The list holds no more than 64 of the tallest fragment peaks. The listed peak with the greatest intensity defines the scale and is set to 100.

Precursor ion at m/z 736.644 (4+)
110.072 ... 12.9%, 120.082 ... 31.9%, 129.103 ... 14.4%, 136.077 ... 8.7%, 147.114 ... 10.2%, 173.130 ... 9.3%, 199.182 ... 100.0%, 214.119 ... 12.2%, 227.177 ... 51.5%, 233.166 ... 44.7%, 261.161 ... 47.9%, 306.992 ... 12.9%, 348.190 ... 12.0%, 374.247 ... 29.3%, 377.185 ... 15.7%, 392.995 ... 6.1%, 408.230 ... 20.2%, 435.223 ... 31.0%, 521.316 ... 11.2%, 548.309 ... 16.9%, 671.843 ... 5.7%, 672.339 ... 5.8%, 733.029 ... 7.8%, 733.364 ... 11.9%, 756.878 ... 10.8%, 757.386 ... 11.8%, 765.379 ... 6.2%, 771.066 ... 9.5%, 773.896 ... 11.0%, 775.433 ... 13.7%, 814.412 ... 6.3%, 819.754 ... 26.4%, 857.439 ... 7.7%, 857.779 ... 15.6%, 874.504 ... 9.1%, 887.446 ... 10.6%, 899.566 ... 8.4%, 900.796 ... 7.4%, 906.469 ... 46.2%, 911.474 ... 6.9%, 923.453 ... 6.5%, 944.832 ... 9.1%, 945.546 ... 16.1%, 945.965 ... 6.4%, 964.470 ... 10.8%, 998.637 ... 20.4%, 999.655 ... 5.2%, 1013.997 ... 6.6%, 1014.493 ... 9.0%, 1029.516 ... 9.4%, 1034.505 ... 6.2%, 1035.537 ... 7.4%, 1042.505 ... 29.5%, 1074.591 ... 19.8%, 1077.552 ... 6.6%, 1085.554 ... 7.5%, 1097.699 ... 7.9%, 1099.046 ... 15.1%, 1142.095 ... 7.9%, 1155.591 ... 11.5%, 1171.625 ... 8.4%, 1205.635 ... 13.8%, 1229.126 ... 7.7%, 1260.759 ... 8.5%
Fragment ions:
| m/z | ion |
|---|---|
| 199.182 | a2 |
| 227.177 | b2 |
| 261.161 | y2 |
| 906.469 | y24^3+ |
| 120.082 | imm F |
| 435.223 | y4 |
| 1042.505 | y19^2+ |
| 374.247 | b3 |
| 819.754 | y22^3+ |
| 408.230 | internal FIF |
| 1074.591 | y10 |
| 548.309 | y5 |
| 945.546 | y9 |
| 857.779 | y23^3+ M+1 |
| 1099.046 | y20^2+ |
| 129.103 | y1-H2O |
| 1205.635 | y11 |
| 775.433 | y7 |
| 110.072 | imm H |
| 214.119 | internal VN |
| 348.190 | y3 |
| 733.364 | y20^3+ M+1 |
| 1155.591 | y21^2+ |
| 521.316 | internal LFIF |
| 773.896 | y14^2+ |
| 147.114 | y1 |
| 874.504 | y8 |
| 1014.493 | y18^2+ M+1 |
| 1142.095 | b20^2+ |
| 733.029 | y20^3+ |
| 857.439 | y23^3+ |
| 1229.126 | y22^2+ |
| 1035.537 | b18^2+ |
| 1013.997 | y18^2+ |
| 765.379 | y14-NH3^2+ |
| 672.339 | y12^2+ M+1 |
| 671.843 | y12^2+ |
Potential peptides:
#1 LLFIFLLGHDIDFGHMEAVNLLSSNK 0.99
Monoisotopic mass: 2942.5364 Da
Backbone bonds with an ion: 20 of 25
Protein match: AP-2 complex subunit alpha-1 (AP2A1, O95782)
Location: 62-87
Precursor neutral mass: 2942.547 Da
Order not shown by the fragments: H9-D12, F13-G14

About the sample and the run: Source species: Homo sapiens. Enzyme used for proteolysis: trypsin. Fragmented using HCD.